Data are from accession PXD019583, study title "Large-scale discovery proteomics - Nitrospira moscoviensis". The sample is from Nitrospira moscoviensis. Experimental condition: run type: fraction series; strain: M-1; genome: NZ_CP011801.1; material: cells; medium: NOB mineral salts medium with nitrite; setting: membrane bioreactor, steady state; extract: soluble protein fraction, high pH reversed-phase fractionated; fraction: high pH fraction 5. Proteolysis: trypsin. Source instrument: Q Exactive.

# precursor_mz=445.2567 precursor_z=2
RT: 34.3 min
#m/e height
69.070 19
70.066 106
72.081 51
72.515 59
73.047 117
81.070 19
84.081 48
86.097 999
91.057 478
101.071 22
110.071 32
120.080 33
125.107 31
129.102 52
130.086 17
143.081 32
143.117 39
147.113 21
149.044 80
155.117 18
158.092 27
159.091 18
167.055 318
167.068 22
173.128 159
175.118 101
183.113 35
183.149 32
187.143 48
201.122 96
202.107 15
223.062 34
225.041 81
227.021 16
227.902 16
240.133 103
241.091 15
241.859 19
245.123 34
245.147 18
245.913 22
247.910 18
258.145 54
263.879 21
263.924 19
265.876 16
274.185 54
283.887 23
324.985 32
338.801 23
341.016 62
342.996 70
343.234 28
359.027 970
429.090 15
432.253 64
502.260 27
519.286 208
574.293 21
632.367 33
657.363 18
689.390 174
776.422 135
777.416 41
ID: LSGLSGLSR, almost certain, 99%
Mods: none
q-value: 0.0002
From protein: lipopolysaccharide heptosyltransferase II (gmhB, A0A0K2GGF9)
Position in protein: 362-370
Species: Nitrospira moscoviensis
Neutral mass: 888.499 Da
Stretches of unproven order: G6-S8
Fragment matches: imm. L/I = 86.097, y1-NH3 = 158.092, a2 = 173.128, y1 = 175.118, b2-H2O = 183.113, b2 = 201.122, b3-H2O = 240.133, y2-NH3 = 245.123, b3 = 258.145, y4 = 432.253, y5-NH3 = 502.260, y5 = 519.286, y6 = 632.367, y7 = 689.390, y8 = 776.422